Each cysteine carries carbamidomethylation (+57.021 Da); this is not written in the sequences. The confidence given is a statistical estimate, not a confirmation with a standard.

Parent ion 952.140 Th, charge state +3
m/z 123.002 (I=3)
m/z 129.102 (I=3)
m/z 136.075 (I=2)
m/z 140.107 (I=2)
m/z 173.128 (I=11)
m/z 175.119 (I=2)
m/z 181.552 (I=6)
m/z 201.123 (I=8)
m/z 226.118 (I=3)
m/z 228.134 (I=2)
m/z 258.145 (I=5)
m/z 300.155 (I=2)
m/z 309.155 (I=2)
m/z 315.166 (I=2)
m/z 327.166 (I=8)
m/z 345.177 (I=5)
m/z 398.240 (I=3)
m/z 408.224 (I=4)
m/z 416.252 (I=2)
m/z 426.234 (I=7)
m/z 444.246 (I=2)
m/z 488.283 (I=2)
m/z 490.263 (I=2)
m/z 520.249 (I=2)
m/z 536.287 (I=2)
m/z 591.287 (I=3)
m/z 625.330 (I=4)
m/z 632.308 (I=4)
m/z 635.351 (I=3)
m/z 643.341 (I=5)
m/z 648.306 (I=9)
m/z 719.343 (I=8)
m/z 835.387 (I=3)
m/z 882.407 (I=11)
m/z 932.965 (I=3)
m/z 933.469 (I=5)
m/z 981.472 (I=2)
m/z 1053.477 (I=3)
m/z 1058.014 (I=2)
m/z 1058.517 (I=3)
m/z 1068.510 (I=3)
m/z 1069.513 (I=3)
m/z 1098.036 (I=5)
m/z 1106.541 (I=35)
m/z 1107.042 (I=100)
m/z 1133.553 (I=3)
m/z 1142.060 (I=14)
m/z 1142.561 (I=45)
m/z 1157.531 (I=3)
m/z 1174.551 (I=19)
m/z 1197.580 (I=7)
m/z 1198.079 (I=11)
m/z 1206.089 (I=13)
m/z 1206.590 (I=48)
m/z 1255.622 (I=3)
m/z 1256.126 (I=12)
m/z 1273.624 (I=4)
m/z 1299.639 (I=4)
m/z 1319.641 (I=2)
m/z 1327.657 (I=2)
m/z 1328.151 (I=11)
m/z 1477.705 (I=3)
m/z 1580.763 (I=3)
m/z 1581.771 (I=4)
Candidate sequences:
  SLGSVQAPSYGARPVSSAASVYAGAGGSGSR [almost certain]
PTMs: none | Molecular formula: C120H192N38O43 | Measured neutral mass: 2853.398 Da | Stretches of unproven order: S1-L2, S9-Y10, G11-R13, P14-A19, G26-S30
Matched peaks: 136.075 (Y immonium), 173.128 (a2), 175.119 (y1), 201.123 (b2), 258.145 (b3), 315.166 (int(SVQ)), 327.166 (b4-H2O), 345.177 (b4), 416.252 (a5), 426.234 (b5-H2O), 444.246 (b5), 520.249 (y6), 591.287 (y7), 625.330 (b7-H2O), 643.341 (b7), 648.306 (y8), 719.343 (y9), 882.407 (y10), 932.965 (y21++), 933.469 (y21++ M+1), 981.472 (y11), 1058.014 (y23++), 1058.517 (y23++ M+1), 1068.510 (y12), 1069.513 (y12 M+1), 1098.036 (y24-NH3++), 1106.541 (y24++), 1133.553 (y25-NH3++), 1142.060 (y25++), 1197.580 (y26-NH3++), 1198.079 (y26-NH3++ M+1), 1206.089 (y26++), 1255.622 (y27++), 1327.657 (y29++), 1580.763 (y18), 1581.771 (y18 M+1)

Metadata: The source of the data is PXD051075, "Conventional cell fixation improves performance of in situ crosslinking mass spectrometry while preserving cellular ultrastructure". Species listed for the study: Escherichia coli and Homo sapiens. Recorded for this sample: strain: A549; material: cells; treatment: 4% formaldehyde fixation; dose: 1 mM labeling reagent; time: 30 min labeling; medium: Ham's F-12K with 10% FBS. Proteins were digested with trypsin. Fragmentation: HCD; instrument: Orbitrap Eclipse.